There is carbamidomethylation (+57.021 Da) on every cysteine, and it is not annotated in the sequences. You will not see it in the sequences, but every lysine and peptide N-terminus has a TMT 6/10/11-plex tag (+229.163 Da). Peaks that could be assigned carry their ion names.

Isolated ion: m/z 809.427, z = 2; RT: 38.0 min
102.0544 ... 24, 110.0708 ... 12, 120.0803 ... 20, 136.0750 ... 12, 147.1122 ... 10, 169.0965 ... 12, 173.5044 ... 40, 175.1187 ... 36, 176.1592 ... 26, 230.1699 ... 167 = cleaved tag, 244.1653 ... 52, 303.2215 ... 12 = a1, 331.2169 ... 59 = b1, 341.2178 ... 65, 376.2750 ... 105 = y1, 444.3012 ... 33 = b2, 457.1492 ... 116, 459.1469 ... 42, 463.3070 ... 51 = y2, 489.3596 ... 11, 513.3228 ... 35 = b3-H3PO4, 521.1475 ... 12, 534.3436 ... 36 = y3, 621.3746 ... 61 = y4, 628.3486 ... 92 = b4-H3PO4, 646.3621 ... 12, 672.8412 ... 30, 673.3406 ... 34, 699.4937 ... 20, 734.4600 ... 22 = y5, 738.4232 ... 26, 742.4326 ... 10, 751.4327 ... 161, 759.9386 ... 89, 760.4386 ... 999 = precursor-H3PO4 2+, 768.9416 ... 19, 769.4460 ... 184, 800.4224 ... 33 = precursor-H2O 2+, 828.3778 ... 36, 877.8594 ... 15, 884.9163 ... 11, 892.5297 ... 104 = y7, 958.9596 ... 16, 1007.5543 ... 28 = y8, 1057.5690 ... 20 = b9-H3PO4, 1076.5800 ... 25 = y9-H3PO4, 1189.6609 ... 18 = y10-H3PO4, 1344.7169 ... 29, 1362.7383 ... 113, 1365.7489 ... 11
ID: TIS[Phospho]DGTISASK
Posterior probability: 0.99
Close rivals: nothing close
Backbone bonds with an ion: 9 of 10; Protein's organism: Homo sapiens; Stretches of unproven order: G5-T6

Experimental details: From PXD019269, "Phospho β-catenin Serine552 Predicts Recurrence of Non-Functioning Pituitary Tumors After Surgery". Source species: Homo sapiens. SDS lysis of frozen tumour tissue, pooling per subgroup, trypsin digestion, TMT 4-plex labelling, basic pH RP fractionation into 12 fractions, TiO2 phosphopeptide enrichment; nanoLC-MS/MS on Orbitrap Fusion/Velos, HCD, data-dependent. Recorded for this sample: material: pituitary tumour tissue; clinical group: non-functioning pituitary tumour; extract: TiO2 phosphopeptide enrichment; tmt channels: non-invasive/non-recurrent (126), invasive (127, 129), recurrent (130); fraction: bRPLC fraction 2. The digest was prepared with trypsin. Precursors were fragmented using HCD.